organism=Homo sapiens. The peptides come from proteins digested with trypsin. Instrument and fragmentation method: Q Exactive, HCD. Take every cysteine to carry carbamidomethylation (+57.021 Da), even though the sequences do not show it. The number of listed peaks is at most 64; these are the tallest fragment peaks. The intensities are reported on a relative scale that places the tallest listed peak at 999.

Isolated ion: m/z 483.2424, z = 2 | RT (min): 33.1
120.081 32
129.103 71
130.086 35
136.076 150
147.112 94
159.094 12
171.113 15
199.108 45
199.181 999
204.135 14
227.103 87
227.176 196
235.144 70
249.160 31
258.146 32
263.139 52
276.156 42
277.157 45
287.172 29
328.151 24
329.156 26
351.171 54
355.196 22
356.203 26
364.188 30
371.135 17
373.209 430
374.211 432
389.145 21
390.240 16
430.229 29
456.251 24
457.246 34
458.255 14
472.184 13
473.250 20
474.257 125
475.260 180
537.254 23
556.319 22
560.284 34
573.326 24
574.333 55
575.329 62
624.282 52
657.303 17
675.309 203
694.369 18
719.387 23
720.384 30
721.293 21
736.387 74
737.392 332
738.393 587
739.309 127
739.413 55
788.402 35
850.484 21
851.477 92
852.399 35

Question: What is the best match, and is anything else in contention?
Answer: LIDSWM[Oxidation]GK, 99%

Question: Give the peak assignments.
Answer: [(129.10, "y_1-H2O"), (130.09, "y_1-NH3"), (147.11, "y_1"), (159.09, "imm(W)"), (199.18, "a_2"), (204.14, "y_2"), (227.18, "b_2"), (287.17, "y_3-CH4SO"), (351.17, "y_3"), (371.14, "internal DSW-H2O"), (389.15, "internal DSW"), (473.25, "y_4-CH4SO"), (537.25, "y_4"), (560.28, "y_5-CH4SO"), (624.28, "y_5"), (675.31, "y_6-CH4SO"), (721.29, "y_6-H2O"), (739.31, "y_6"), (852.40, "y_7")]
Probably co-isolated: LIYVTPEK (2+, m/z 481.78): y_2 276.16, y_3 373.21, b_3 390.24, y_4 474.26, y_5 573.33, y_6 736.39